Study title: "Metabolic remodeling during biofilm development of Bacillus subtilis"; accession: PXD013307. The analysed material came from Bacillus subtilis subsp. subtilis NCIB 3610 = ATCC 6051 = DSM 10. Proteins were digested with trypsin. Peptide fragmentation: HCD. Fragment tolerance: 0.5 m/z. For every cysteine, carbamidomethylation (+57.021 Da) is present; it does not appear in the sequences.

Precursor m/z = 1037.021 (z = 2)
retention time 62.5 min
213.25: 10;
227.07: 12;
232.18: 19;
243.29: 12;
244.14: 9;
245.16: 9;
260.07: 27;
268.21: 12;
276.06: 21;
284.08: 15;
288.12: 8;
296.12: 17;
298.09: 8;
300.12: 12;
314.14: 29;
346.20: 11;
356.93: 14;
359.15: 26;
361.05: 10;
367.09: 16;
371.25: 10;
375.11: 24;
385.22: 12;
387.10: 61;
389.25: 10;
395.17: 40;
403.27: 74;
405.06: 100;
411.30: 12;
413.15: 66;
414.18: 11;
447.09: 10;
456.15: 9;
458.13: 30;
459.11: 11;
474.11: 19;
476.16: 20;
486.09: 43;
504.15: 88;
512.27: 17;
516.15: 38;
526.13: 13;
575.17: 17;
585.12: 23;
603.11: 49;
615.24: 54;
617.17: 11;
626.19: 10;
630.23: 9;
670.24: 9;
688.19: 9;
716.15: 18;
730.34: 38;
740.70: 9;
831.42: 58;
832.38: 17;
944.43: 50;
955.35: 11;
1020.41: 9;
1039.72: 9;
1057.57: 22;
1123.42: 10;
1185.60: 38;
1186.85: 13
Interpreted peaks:
227.07: b2-H2O
346.20: y3
385.22: y4-H2O
387.10: b3-H2O
403.27: y4
405.06: b3
476.16: a4
486.09: b4-H2O
504.15: b4
516.15: y5
575.17: a5
585.12: b5-H2O
603.11: b5
615.24: y6
716.15: b6
730.34: y7
831.42: y8
832.38: y8 M+1
944.43: y9
1057.57: y10
1185.60: y11
Suggested sequence: EDCVVIGDQLLTDVLGGNR
Probability correct: 99%
Could also be: none
Chemical formula: C86H145N25O32S; Theoretical neutral mass: 2072.0208 Da; Share of listed intensity explained: 56%; Protein's organism: Bacillus subtilis; Precursor neutral mass: 2072.027 Da; Order not shown by the fragments: E1-C3, G7-D8, G17-R19